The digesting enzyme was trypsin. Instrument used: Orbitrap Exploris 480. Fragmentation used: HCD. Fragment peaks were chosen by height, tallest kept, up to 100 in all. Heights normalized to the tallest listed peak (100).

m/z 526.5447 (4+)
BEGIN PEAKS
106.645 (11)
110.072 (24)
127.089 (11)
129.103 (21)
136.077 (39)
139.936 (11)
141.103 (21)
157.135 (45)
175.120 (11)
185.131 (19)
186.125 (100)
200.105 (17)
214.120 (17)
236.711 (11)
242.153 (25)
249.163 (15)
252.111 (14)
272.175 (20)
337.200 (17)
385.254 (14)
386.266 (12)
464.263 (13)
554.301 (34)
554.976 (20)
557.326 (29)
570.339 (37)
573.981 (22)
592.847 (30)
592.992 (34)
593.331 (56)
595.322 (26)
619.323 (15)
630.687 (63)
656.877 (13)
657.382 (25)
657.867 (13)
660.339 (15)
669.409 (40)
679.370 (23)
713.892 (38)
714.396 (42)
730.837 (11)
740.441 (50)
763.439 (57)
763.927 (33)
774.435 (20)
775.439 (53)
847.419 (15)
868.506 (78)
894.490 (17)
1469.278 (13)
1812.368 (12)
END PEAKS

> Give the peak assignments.
175.12 y1, 557.33 y10^2, 592.85 y11^2, 656.88 y12^2, 713.89 y13^2, 763.44 y14^2, 554.98 y15^3, 573.98 y16^3, 592.99 y17^3, 630.69 y18^3, 214.12 b2, 186.13 a2, 252.11 int. GGH, 110.07 immonium H, 593.33 y17^3 iso1, 714.40 y13^2 iso1

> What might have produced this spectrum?
NVLGGHVNQAGSLVTPDRLR, probability 0.99
Probably mixed in: ALGAAVNALPR [z=2] - 185.13 b2, 242.15 b3, 272.18 y2, 570.34 y5, 669.41 y6, 868.51 y9